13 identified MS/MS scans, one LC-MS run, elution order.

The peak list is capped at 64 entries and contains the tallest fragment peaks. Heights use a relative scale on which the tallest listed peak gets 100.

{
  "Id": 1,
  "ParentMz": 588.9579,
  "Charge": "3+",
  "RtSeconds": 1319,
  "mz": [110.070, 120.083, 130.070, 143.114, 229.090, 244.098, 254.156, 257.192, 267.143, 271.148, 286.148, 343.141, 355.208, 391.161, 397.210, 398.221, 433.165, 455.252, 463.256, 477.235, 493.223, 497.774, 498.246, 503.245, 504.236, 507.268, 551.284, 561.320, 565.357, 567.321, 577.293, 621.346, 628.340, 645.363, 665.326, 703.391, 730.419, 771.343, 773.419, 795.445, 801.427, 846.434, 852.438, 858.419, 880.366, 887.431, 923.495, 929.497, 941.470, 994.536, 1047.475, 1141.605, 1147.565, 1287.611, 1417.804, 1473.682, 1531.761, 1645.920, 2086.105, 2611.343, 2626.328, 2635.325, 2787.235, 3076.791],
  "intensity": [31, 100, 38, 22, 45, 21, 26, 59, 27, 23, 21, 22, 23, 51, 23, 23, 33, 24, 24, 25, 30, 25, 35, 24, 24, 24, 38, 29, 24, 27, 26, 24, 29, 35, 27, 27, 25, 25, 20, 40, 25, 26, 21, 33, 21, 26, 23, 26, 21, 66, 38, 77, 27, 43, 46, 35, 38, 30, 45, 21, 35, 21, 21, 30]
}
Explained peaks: 771.343 = y6, 567.321 = b5, 795.445 = b7, 398.221 = b7(2+), 923.495 = b8, 994.536 = b9, 497.774 = b9(2+), 1141.605 = b10, 1531.761 = b13, 391.161 = internal FEN, 110.070 = immonium H, 120.083 = immonium F
Peptide candidates:
#1 KTHLSEVQAFFENQS, probability 90%
PTMs: none | Precursor mass error: +2.3 ppm | Organism: Homo sapiens | Neutral mass: 1763.852 Da | Order taken from the database: K1-S5, E6-V7, F11-N13, Q14-S15

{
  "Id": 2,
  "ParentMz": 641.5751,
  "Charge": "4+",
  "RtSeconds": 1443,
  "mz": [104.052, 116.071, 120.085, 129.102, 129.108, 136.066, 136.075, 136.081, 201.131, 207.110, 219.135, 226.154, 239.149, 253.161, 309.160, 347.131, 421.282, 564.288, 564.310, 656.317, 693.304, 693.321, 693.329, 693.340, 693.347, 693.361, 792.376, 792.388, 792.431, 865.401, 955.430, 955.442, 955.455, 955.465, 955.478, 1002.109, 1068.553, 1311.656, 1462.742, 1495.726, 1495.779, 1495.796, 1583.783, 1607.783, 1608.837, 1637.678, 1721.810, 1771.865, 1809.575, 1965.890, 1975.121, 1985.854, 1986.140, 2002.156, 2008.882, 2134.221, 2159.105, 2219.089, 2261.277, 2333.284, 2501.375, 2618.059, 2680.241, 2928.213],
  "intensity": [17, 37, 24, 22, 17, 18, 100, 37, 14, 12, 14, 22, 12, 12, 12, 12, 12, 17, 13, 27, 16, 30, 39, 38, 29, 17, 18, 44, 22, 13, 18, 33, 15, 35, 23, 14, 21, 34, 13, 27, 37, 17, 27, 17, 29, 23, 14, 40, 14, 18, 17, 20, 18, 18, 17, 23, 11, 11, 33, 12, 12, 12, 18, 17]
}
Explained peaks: 564.288 = y4, 693.329 = y5, 792.388 = y6, 955.465 = y7, 1495.779 = y12, 1068.553 = b10, 656.317 = b12(2+), 1495.726 = b14, 1608.837 = b15, 1771.865 = b16, 136.075 = immonium Y
Peptide candidates:
#1 VPREAGSQKDENLALYVENQFR, probability 90%
PTMs: none | Precursor mass error: -4.4 ppm | Organism: Homo sapiens | Neutral mass: 2562.271 Da | Order taken from the database: V1-D10, E11-N12, L13-A14, N19-R22

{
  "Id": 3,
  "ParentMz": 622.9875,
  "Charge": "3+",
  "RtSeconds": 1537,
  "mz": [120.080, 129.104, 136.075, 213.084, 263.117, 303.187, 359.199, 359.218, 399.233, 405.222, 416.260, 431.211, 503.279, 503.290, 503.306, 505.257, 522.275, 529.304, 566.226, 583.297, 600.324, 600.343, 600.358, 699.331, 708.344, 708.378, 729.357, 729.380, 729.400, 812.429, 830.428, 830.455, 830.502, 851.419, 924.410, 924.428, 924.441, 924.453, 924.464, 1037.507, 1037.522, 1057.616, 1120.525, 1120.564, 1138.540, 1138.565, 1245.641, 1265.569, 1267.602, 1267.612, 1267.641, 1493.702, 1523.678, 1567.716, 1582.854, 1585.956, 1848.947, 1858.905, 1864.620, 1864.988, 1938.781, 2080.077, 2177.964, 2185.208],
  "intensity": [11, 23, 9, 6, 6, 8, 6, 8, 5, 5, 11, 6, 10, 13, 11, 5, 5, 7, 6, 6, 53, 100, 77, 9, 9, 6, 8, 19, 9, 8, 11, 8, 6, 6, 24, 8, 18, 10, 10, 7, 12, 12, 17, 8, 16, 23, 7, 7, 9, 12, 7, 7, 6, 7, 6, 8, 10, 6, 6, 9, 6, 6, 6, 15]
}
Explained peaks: 416.260 = y4, 503.290 = y5, 600.343 = y6, 729.380 = y7, 830.428 = y8, 359.218 = b3, 522.275 = b4, 708.344 = b5, 924.428 = b7, 1037.507 = b8, 1138.565 = b9, 1267.602 = b10, 399.233 = y4-NH3, 812.429 = y8-H2O, 505.257 = b4-NH3, 1120.564 = b9-H2O, 431.211 = internal TDIT, 566.226 = internal YWTD, 136.075 = immonium Y
Peptide candidates:
#1 KMVYWTDITEPSIGRA, probability 99%
PTMs: none | Precursor mass error: +3.3 ppm | Organism: Homo sapiens | Neutral mass: 1865.941 Da | Order taken from the database: K1-V3, T6-D7, I13-A16

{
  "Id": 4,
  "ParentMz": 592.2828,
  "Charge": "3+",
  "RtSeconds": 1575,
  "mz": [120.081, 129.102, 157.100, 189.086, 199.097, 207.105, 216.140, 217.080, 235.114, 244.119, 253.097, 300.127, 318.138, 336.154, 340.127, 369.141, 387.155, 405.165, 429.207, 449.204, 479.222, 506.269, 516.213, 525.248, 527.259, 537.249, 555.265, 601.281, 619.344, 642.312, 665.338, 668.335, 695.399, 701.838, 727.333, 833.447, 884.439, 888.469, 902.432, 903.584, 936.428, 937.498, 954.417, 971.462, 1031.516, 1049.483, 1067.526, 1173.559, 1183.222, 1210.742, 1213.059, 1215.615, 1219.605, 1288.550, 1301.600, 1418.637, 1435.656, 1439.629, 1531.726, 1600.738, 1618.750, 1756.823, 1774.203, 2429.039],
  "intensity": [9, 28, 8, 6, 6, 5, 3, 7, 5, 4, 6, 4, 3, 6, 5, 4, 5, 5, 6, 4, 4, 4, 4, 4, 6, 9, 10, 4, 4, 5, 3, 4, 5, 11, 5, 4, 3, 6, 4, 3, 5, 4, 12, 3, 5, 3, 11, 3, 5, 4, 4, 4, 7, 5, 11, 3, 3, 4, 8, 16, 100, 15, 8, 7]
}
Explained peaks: 537.249 = y4, 954.417 = y8, 1067.526 = y9, 1301.600 = y11, 701.838 = y12(2+), 1531.726 = y13, 1618.750 = y14, 157.100 = b2, 936.428 = y8-H2O, 525.248 = y9-H2O(2+), 642.312 = y11-H2O(2+), 1600.738 = y14-H2O, 129.102 = a2, 216.140 = a3, 253.097 = internal DH, 340.127 = internal SDH, 405.165 = internal SETS, 120.081 = immonium F
Peptide candidates:
#1 GVSETSFLSKSDHSFF, probability 90%
PTMs: none | Precursor mass error: +3.1 ppm | Neutral mass: 1773.827 Da | Order taken from the database: G1-V2, S6-F7, S9-D12, H13-F16

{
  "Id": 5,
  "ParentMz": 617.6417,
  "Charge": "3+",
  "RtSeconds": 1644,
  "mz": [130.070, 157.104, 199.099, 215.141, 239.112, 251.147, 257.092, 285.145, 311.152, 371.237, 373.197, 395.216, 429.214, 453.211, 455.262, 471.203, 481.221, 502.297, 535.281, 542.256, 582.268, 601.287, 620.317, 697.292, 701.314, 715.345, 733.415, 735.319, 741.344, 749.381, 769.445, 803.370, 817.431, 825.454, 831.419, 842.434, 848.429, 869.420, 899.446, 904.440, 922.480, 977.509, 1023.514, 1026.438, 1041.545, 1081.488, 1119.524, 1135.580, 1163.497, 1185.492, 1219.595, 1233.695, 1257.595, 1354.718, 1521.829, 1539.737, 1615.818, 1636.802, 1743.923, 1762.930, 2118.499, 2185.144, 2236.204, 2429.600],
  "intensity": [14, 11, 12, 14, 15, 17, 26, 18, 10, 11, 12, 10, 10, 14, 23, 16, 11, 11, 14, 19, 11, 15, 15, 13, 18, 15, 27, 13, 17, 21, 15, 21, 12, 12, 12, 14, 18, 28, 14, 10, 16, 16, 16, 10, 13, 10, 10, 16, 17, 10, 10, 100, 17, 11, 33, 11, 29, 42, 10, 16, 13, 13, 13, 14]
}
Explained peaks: 471.203 = y3, 697.292 = y5, 1026.438 = y8, 1163.497 = y9, 582.268 = y9(2+), 1636.802 = y13, 869.420 = y14(2+), 215.141 = b2, 825.454 = b7, 1041.545 = b9, 848.429 = b14(2+), 1023.514 = b9-H2O, 1233.695 = b11-H2O
Peptide candidates:
#1 ITNLVFHESIPEWEH, probability 99%
PTMs: none | Precursor mass error: +1.8 ppm | Organism: Homo sapiens | Neutral mass: 1849.903 Da | Order taken from the database: N3-F6, E8-S9, P11-E12, W13-E14

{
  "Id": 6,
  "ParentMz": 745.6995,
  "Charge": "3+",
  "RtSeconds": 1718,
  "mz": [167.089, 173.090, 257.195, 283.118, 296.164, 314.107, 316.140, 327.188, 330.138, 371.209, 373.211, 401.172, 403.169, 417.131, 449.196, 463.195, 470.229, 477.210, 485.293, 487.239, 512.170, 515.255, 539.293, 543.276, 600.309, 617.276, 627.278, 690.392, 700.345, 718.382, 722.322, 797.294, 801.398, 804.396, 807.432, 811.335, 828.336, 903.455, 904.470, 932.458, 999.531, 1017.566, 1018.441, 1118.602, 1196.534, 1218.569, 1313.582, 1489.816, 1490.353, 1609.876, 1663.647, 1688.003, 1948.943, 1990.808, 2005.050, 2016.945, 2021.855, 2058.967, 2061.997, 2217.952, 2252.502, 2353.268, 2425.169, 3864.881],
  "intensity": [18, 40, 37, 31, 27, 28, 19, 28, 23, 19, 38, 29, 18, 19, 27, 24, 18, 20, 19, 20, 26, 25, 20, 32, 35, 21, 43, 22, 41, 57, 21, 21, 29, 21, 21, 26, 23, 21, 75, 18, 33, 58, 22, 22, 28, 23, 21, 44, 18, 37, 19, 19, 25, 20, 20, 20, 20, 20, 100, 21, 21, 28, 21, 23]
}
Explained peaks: 173.090 = y2, 600.309 = y6, 1018.441 = y10, 718.382 = b6, 904.470 = b8, 1017.566 = b9, 1948.943 = b18, 1313.582 = y13-H2O, 999.531 = b9-H2O
Peptide candidates:
#1 DVFDKLSVIAEDSESGKQNPG, probability 90%
PTMs: none | Precursor mass error: +2.9 ppm | Organism: Homo sapiens | Neutral mass: 2234.077 Da | Order taken from the database: D1-L6, S7-V8, A10-E11, D12-S15, G16-Q18, P20-G21

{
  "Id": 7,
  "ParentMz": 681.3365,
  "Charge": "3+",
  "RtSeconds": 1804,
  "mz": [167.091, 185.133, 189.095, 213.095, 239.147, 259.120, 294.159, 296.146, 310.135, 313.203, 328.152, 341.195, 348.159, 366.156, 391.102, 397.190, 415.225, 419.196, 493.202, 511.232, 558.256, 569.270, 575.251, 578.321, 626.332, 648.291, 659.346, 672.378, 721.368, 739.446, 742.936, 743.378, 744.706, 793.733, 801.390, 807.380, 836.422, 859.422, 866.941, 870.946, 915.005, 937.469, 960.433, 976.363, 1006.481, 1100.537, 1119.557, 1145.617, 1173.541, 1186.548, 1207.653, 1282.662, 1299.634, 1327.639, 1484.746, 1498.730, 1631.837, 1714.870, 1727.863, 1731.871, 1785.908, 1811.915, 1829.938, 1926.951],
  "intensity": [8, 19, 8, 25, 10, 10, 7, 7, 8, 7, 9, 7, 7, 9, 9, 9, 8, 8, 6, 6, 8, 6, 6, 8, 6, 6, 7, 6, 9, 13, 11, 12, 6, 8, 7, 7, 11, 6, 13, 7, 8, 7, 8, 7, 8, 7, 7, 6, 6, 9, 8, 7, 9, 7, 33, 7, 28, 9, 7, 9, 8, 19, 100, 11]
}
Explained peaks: 328.152 = y5(2+), 1484.746 = y13, 1631.837 = y14, 866.941 = y15(2+), 1829.938 = y16, 1926.951 = y17, 310.135 = b3, 558.256 = b5, 1186.548 = y10-NH3, 1299.634 = y11-NH3, 1714.870 = y15-H2O, 1811.915 = y16-H2O
Peptide candidates:
#1 DPPTFPALGTFSRYESTR, probability 90%
PTMs: none | Precursor mass error: -1.4 ppm | Organism: Homo sapiens | Neutral mass: 2040.988 Da | Order taken from the database: P6-R13, Y14-R18

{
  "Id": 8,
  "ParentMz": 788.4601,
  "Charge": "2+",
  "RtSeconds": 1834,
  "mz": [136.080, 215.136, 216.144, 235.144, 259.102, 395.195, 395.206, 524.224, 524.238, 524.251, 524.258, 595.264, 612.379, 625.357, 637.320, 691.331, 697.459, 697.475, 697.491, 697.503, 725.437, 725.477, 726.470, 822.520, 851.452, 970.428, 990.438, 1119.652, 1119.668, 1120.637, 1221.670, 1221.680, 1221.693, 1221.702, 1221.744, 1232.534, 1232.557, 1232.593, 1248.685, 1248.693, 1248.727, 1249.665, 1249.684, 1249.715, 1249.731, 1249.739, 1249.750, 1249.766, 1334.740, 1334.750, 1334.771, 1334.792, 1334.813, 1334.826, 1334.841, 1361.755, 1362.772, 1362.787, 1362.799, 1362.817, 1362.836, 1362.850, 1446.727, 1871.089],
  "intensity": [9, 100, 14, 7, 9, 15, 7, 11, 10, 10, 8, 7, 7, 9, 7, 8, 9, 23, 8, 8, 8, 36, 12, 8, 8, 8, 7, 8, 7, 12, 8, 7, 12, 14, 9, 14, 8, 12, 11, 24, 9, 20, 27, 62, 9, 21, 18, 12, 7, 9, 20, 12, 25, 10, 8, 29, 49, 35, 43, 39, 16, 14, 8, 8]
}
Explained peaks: 215.136 = y2, 851.452 = y8, 612.379 = b6, 725.477 = b7, 822.520 = b8, 1119.652 = b11, 1248.693 = b12, 1361.755 = b13, 697.475 = a7, 395.195 = internal PPAE, 524.238 = internal PPAEE, 637.320 = internal PPAEEL
Peptide candidates:
#1 LALARSLPPAEELPV, probability 90%
PTMs: none | Precursor mass error: +1.6 ppm | Organism: Homo sapiens | Neutral mass: 1574.906 Da | Order taken from the database: L1-S6, P9-E11, P14-V15

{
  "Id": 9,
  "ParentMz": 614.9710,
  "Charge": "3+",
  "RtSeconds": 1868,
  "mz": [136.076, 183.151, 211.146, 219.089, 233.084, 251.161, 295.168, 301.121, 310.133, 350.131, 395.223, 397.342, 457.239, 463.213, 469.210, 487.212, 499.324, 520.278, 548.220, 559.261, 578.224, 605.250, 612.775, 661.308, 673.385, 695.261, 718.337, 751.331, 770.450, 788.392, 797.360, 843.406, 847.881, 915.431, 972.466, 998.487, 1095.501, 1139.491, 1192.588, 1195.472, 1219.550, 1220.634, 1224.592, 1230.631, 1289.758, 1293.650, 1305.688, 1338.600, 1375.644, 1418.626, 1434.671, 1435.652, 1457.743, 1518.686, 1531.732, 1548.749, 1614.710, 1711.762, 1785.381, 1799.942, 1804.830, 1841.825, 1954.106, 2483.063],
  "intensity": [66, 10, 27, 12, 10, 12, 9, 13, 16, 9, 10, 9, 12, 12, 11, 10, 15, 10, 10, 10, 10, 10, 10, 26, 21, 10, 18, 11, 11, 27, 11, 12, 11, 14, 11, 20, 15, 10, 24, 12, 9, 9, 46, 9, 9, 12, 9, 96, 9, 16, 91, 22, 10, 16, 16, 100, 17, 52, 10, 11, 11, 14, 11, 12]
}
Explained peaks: 295.168 = y2, 211.146 = b2, 520.278 = b5, 1548.749 = b14, 1518.686 = y13-NH3, 1230.631 = b11-H2O, 1531.732 = b14-NH3, 183.151 = a2, 136.076 = immonium Y
Peptide candidates:
#1 IPPPDIHIDSYGENYL, probability 90%
PTMs: none | Precursor mass error: +4.1 ppm | Organism: Homo sapiens | Neutral mass: 1841.891 Da | Order taken from the database: I1-P2, P3-D5, I6-N14, Y15-L16

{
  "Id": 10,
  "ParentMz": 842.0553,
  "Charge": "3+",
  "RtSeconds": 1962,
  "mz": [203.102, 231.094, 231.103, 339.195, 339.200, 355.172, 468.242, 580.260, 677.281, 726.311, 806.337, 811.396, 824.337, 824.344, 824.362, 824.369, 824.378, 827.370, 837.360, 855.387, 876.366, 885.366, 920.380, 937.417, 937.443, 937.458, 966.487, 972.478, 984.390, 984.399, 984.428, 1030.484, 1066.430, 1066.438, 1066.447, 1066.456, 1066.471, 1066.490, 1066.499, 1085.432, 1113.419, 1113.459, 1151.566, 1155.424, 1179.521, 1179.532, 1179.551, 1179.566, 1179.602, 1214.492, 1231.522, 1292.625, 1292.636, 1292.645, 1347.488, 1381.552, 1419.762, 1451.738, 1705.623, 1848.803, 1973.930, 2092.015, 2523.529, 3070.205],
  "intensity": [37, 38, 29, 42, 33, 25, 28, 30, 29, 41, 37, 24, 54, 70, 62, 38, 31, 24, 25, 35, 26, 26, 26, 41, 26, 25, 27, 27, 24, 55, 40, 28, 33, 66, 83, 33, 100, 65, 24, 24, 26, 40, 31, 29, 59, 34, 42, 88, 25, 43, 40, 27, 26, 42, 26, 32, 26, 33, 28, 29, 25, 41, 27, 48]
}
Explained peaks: 824.344 = b7, 937.417 = b8, 1066.471 = b9, 1179.551 = b10, 1292.636 = b11, 231.094 = y2-H2O, 1214.492 = y10-H2O, 806.337 = b7-H2O
Peptide candidates:
#1 [Gln->pyro-Glu]-QPKNEEDIEIIPIQEEEEEET, probability 90%
PTMs: cyclisation to pyroglutamate on the N-terminus | Precursor mass error: +2.1 ppm | Organism: Homo sapiens | Neutral mass: 2523.144 Da | Order taken from the database: Q1-D7, P12-T21

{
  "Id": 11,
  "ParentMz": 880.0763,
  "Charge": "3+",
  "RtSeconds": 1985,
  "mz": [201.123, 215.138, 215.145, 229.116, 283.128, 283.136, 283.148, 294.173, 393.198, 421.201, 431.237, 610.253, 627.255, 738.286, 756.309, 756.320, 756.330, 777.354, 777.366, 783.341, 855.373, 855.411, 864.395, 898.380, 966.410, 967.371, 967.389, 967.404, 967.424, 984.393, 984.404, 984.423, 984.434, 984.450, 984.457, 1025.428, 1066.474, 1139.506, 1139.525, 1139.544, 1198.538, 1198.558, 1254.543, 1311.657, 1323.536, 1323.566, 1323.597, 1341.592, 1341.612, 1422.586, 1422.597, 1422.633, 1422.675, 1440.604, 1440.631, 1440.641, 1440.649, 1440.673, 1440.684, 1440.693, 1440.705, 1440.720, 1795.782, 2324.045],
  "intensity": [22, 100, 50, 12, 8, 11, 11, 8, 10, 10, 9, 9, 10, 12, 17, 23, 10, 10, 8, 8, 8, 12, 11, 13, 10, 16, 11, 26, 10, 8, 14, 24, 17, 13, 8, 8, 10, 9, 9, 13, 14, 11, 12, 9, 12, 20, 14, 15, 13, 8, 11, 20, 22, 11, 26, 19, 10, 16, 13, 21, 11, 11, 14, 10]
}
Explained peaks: 215.138 = y2, 1198.558 = y11, 229.116 = b2, 777.366 = b6, 864.395 = b7, 1139.525 = b10, 1254.543 = b11, 1341.592 = b12, 1440.649 = b13, 1323.566 = b12-H2O, 1422.633 = b13-H2O, 1139.506 = b21-NH3(2+), 201.123 = a2
Peptide candidates:
#1 DLQPWHSFGADSVPANTENEVEPV, probability 90%
PTMs: none | Precursor mass error: +3.3 ppm | Organism: Homo sapiens | Neutral mass: 2637.207 Da | Order taken from the database: D1-L2, Q3-H6, F8-A10, P14-E22, P23-V24

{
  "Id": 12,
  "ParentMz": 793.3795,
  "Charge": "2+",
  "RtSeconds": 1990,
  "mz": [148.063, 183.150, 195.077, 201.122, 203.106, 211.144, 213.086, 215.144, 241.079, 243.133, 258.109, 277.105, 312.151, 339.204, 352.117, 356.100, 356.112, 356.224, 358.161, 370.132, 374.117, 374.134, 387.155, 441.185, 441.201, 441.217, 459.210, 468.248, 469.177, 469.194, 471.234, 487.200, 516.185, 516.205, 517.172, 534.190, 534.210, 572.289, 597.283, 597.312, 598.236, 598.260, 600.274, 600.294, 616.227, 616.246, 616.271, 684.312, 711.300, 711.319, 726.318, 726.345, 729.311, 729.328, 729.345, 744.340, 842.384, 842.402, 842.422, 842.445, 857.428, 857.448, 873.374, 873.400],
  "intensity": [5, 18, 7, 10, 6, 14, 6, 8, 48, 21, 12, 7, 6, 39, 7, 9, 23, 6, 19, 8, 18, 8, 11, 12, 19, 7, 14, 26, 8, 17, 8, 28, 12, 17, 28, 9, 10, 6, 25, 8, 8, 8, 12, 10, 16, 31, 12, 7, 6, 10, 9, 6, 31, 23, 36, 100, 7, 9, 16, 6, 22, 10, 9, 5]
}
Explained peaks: 148.063 = y1, 277.105 = y2, 534.210 = y4, 744.340 = y6, 857.428 = y7, 374.117 = b3, 487.200 = b4, 616.246 = b5, 729.328 = b6, 842.422 = b7, 516.185 = y4-H2O, 517.172 = y4-NH3, 726.318 = y6-H2O, 241.079 = b2-H2O, 356.112 = b3-H2O, 469.194 = b4-H2O, 598.236 = b5-H2O, 711.319 = b6-H2O, 459.210 = a4, 183.150 = internal IP-CO, 211.144 = internal IP, 243.133 = internal IE, 258.109 = internal QE, 339.204 = internal PIQ, 358.161 = internal EDI, 468.248 = internal PIQE
Peptide candidates:
#1 EEDIEIIPIQEEE, probability 99%
PTMs: none | Precursor mass error: +2.4 ppm | Organism: Homo sapiens | Neutral mass: 1584.744 Da | Order taken from the database: E1-D3, P8-I9, Q10-E11

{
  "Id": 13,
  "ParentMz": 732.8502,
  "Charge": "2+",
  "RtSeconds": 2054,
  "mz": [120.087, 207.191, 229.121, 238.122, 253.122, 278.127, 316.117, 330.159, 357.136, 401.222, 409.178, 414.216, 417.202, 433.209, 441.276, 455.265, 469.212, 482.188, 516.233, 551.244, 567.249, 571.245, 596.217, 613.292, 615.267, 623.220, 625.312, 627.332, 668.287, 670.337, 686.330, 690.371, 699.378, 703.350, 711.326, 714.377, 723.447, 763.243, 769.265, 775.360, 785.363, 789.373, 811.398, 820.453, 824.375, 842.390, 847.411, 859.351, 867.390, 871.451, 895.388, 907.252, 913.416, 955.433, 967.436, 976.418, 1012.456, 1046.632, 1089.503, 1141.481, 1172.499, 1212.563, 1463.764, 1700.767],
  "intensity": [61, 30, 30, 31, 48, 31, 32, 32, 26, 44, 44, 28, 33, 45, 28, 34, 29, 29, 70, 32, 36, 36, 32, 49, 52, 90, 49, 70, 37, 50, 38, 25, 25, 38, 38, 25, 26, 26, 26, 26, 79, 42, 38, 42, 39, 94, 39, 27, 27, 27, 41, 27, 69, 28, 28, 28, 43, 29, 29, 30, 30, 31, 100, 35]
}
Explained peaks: 253.122 = y2, 615.267 = b6, 785.363 = b8, 842.390 = b9, 913.416 = b10, 1212.563 = b13, 668.287 = b7-H2O, 824.375 = b9-H2O
Peptide candidates:
#1 DPTEATAVGAVEASF, probability 90%
PTMs: none | Precursor mass error: +5.4 ppm | Organism: Homo sapiens | Neutral mass: 1463.686 Da | Order taken from the database: D1-T6, A7-V8, V11-A13, S14-F15

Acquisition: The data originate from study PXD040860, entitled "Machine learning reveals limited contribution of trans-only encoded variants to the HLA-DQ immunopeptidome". The biological source of the sample is Homo sapiens. Experimental condition: run type: fraction series; strain: IHW09031; material: HLA-homozygous B lymphoblastoid cells; medium: RPMI with 15% fetal bovine serum and sodium pyruvate; extract: HLA-DQ-bound peptides (SPVL3 antibody affinity eluate); fraction: RP-HPLC fraction 23. Digestion protocol: none (no protease). Data acquired on TripleTOF 5600.